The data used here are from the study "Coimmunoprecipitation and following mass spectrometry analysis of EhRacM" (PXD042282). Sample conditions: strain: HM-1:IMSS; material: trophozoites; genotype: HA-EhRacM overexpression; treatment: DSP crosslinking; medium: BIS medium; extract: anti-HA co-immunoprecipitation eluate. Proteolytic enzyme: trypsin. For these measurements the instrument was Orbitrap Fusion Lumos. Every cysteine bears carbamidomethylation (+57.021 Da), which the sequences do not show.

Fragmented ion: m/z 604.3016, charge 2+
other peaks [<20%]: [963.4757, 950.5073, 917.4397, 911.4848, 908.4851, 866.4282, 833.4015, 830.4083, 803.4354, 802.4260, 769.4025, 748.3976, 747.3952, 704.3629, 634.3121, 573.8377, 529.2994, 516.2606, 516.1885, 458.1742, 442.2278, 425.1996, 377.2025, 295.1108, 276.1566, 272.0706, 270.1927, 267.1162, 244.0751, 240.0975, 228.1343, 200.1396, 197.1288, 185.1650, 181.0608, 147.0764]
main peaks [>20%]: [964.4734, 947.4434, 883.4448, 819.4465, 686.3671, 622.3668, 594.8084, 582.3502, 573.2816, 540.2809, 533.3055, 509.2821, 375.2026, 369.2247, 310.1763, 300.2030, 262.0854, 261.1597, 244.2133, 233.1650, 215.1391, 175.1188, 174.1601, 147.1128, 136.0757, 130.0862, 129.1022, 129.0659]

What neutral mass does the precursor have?
With 1.00728 as the proton mass, (m/z − 1.00728) × 2 = 1206.589 Da.

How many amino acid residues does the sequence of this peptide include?
The peptide is 10 residues long.

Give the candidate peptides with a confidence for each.
1. FINM[+15.9949]LGM[+15.9949]PPR - high, 99%

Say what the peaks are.
175.1188 [y1], 233.1650 [a2], 261.1597 [b2], 369.2247 [y3], 375.2026 [b3], 509.2821 [y5-CH4SO], 516.2606 [y4], 573.2816 [y5], 622.3668 [y6-CH4SO], 686.3671 [y6], 769.4025 [y7-CH4SO], 833.4015 [y7], 883.4448 [y8-CH4SO], 947.4434 [y8]

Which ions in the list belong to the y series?
y1, y3, y4, y5, y6, y7 and y8.

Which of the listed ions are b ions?
b2 and b3.